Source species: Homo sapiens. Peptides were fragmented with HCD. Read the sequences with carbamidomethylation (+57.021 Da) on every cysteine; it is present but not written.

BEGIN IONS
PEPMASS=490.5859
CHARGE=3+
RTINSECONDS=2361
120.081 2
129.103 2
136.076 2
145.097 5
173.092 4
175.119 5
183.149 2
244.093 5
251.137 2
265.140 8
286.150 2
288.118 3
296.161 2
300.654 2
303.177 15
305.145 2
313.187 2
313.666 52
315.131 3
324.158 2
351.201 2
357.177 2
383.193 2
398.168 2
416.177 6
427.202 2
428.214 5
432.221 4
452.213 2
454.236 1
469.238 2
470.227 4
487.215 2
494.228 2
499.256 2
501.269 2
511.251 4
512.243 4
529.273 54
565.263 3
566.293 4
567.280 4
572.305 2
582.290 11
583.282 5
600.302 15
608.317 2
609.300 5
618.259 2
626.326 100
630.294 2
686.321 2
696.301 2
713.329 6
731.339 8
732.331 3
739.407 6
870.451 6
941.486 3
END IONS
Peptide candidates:
#1 TADQIAMLPPEQR | 99%
Elemental formula: C62H104N18O21S | Theoretical neutral mass: 1468.7344 Da | Mass error: +1.0 ppm | Backbone bonds with an ion: 10 of 12 | Order not shown by the fragments: T1-A2, I5-A6
Marked peaks:
m/z 175.119: y(1)
m/z 303.177: y(2)
m/z 432.221: y(3)
m/z 529.273: y(4)
m/z 265.140: y(4)^2
m/z 626.326: y(5)
m/z 313.666: y(5)^2
m/z 739.407: y(6)
m/z 870.451: y(7)
m/z 173.092: b(2)
m/z 288.118: b(3)
m/z 416.177: b(4)
m/z 600.302: b(6)
m/z 731.339: b(7)
m/z 286.150: y(2)-17
m/z 608.317: y(5)-18
m/z 609.300: y(5)-17
m/z 398.168: b(4)-18
m/z 511.251: b(5)-18
m/z 582.290: b(6)-18
m/z 713.329: b(7)-18
m/z 145.097: a(2)
m/z 572.305: a(6)
m/z 244.093: internal DQ
m/z 313.187: internal QIA
m/z 315.131: internal ADQ
m/z 324.158: internal PPE
m/z 357.177: internal DQI
m/z 428.214: internal ADQI
m/z 452.213: internal PPEQ